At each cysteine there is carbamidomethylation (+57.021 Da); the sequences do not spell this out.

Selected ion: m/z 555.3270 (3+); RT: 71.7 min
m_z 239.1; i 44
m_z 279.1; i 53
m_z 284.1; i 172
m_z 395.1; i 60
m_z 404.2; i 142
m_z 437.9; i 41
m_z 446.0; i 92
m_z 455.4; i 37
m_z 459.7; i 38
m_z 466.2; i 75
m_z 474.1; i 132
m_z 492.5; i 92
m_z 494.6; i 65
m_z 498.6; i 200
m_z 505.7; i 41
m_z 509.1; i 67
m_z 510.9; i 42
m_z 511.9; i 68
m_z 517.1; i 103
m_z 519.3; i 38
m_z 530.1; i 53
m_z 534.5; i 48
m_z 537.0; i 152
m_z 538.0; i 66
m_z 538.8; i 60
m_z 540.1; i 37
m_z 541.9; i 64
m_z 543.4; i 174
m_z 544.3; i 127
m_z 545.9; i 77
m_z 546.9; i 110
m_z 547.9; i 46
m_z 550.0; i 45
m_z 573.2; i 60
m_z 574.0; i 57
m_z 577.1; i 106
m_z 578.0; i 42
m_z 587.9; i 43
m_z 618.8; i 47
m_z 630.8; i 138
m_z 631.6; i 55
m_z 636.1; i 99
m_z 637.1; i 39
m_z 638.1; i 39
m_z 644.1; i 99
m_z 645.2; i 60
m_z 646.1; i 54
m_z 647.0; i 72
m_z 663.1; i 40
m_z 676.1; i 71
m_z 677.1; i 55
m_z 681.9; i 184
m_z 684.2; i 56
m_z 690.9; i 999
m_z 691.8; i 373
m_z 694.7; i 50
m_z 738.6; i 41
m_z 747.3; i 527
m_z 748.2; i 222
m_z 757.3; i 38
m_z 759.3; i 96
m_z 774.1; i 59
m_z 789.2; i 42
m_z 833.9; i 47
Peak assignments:
404.2 → y3 +QEK
517.1 → y4 +L
774.1 → y6 +QE
494.6 → y8^2 +IT
690.9 → y12^2
747.3 → y13^2 +L
284.1 → b3 +GLL
577.1 → b6 +PPV
676.1 → b7 +V
789.2 → b8 +I
446.0 → b9^2 +T
630.8 → b12^2 +QEL
759.3 → b14^2 +QE
681.9 → y12-H2O^2
578.0 → b6 M+1
Best candidate: GLLPPVVITQELQEK
Estimated probability: 99%
Modifications: none
Elemental formula: C76H130N18O23
Calculated mass: 1662.9556 Da
Matched intensity: 43%
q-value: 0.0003
Measured neutral mass: 1662.959 Da

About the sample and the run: Digested with trypsin. Fragmented using CID. Low-resolution MS/MS; allow 0.5 m/z on fragment masses.